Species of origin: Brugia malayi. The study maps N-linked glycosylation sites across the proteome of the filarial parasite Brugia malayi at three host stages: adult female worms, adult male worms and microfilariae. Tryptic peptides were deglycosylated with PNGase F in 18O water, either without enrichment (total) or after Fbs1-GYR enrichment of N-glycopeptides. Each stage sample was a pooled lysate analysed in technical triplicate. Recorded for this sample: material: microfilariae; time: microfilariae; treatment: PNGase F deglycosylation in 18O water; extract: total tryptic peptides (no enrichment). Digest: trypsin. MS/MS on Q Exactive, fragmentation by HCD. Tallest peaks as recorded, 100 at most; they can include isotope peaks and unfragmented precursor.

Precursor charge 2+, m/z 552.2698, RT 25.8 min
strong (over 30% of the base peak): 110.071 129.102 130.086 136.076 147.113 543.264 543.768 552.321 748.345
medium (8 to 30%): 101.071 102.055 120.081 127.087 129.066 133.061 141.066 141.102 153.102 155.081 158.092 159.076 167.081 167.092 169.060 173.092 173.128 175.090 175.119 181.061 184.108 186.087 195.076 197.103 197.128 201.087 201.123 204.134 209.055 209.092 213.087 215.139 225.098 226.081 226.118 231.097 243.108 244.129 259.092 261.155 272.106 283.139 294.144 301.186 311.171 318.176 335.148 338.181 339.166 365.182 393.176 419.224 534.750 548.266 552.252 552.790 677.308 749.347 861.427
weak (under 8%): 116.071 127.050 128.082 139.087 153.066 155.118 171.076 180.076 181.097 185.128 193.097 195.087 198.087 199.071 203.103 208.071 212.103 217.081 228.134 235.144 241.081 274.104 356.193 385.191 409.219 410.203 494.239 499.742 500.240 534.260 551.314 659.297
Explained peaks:
m/z 129.102: y1-H2O
m/z 543.264: precursor-H2O++
m/z 748.345: y7
m/z 147.113: y1
m/z 130.086: y1-NH3
m/z 543.768: precursor-H2O++ M+1
m/z 677.308: y6
m/z 225.098: b2-H2O
m/z 419.224: y4
m/z 339.166: b3-NH3
m/z 101.071: a1
m/z 226.081: b2-NH3
m/z 861.427: y8
m/z 243.108: b2
m/z 749.347: y7 M+1
m/z 244.129: y2-NH3
m/z 261.155: y2
m/z 102.055: Imm-E
m/z 338.181: b3-H2O
m/z 548.266: y5
m/z 318.176: y3
m/z 659.297: y6-H2O
m/z 410.203: b4-NH3
m/z 356.193: b3
m/z 409.219: b4-H2O
Sequences that fit: {"QNLAEETGNK": "99%"}
Modifications: none | Molecular formula: C44H74N14O19 | Calculated mass: 1102.5255 Da | Mass error: -0.4 ppm | Bonds covered: 8 of 9 | Protein match: BMA-RIC-3 (Bma-ric-3, A0A0H5SHR2) | Position in protein: 189-198 | Organism: Brugia malayi | Precursor neutral mass: 1102.525 Da